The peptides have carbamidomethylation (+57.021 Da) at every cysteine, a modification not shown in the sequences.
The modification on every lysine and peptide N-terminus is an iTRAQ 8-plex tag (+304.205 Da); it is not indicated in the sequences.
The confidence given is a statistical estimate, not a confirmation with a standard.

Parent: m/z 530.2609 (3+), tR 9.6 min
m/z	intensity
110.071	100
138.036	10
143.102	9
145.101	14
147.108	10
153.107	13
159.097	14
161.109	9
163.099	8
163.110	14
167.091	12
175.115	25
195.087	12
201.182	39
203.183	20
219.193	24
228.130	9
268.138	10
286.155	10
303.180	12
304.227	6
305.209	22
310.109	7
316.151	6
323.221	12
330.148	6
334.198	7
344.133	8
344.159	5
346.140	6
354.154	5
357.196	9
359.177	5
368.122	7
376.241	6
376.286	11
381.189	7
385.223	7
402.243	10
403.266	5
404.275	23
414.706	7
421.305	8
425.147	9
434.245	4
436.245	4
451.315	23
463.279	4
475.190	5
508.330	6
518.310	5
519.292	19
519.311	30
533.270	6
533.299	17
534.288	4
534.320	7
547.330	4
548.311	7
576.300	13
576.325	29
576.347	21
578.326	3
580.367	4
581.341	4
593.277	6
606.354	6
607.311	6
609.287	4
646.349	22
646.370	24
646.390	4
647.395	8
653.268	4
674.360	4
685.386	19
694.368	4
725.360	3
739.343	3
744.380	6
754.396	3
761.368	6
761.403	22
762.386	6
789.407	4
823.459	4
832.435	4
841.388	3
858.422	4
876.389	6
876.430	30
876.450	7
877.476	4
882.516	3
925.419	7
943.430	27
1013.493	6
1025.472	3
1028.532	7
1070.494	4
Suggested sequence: VDGHDDLMVQR, probability 0.99
Error: -23.5 ppm; Share of listed intensity explained: 38%; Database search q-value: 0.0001; Protein: Rubisco accumulation factor 1 C-terminal domain-containing protein (Ahy_A02g006635, A0A445EAZ5); Measured neutral mass: 1587.761 Da; Stretches of unproven order: L7-M8, Q10-R11
Assignments: 110.07 immonium H, 286.16 y_2-NH3, 303.18 y_2, 305.21 cleaved tag, 357.20 b_4 2+, 368.12 int. HDD, 376.29 a_1, 385.22 y_3-NH3, 402.24 y_3, 404.28 b_1, 414.71 b_5 2+, 519.31 b_2, 576.33 b_3, 593.28 y_10 2+, 646.37 y_5, 744.38 y_6-NH3, 761.40 y_6, 858.42 y_7-H2O, 876.43 y_7, 925.42 b_6-H2O, 943.43 b_6, 1013.49 y_8, 1070.49 y_9

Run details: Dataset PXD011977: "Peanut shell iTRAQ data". The sample was prepared from Arachis hypogaea. The proteins were cleaved with trypsin. Acquisition instrument: TripleTOF 5600.